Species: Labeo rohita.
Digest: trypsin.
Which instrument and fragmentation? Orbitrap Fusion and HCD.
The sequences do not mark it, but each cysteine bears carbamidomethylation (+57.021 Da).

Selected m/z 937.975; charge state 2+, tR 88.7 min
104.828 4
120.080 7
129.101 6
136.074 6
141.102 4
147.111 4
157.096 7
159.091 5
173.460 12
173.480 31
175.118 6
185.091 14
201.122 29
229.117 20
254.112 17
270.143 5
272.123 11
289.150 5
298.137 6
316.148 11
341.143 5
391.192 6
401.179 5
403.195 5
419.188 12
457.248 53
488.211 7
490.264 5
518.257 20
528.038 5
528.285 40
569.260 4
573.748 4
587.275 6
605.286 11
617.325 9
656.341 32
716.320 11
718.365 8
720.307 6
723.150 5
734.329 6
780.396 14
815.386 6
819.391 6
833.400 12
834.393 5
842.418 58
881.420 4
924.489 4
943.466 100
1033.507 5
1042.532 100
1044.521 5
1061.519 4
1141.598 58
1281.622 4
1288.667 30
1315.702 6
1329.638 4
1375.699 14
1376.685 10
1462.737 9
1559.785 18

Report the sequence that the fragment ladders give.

The 2+ precursor at m/z 937.975 corresponds to a neutral mass of 1873.935 Da.

Here is the y series, read from the C-terminus and starting from water plus a proton (19.018):
y1 175.118: +156.100 = R
y 457.248: +282.130 = a gap that this step does not resolve
y 528.285: +71.037 = A
y 656.341: +128.056 = Q
y 842.418: +186.077 = W
y 943.466: +101.048 = T
y 1042.532: +99.066 = V
y 1141.598: +99.066 = V
y 1288.667: +147.069 = F
y 1375.699: +87.032 = S
y 1462.737: +87.038 = S
y 1559.785: +97.048 = P
Last y -> MH+ (whole peptide): 315.16 = a gap that this step does not resolve

b ladder (N-terminus first), start = proton (1.007):
b2 229.117: +228.110 = perhaps D + L/I, or E + V, or M + P (order unknown)
b3 316.148: +87.031 = S
b 734.329: +418.181 = a gap that this step does not resolve
b 833.400: +99.071 = V
b 1033.507: +200.107 = perhaps L/I + S, or T + V (order unknown)

Sequence with mass gaps: [gap 228.110]SPSSFVVTWQA[gap 282.130]R.

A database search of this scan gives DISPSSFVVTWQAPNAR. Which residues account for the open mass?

DI weighs 228.111, for the gap of 228.110.
PNA weighs 282.133, for the gap of 282.130.
Its calculated mass is 1873.932 Da, and the precursor gives 1873.935.

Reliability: 99%
Peak annotations: 175.12 [y1] | 457.25 [y4] | 528.29 [y5] | 656.34 [y6] | 842.42 [y7] | 943.47 [y8] | 1042.53 [y9] | 1141.60 [y10] | 1288.67 [y11] | 1375.70 [y12] | 1462.74 [y13] | 1559.79 [y14] | 780.40 [y14^2+] | 229.12 [b2] | 316.15 [b3] | 734.33 [b7] | 833.40 [b8] | 1033.51 [b10] | 298.14 [b3-18] | 716.32 [b7-18] | 815.39 [b8-18] | 1329.64 [b12-18] | 201.12 [a2] | 157.10 [int. SP-28] | 185.09 [int. SP] | 254.11 [int. SPS-18] | 272.12 [int. SPS] | 419.19 [int. PSSF] | 518.26 [int. PSSFV] | 617.33 [int. PSSFVV] | 120.08 [F immonium] | 159.09 [W immonium]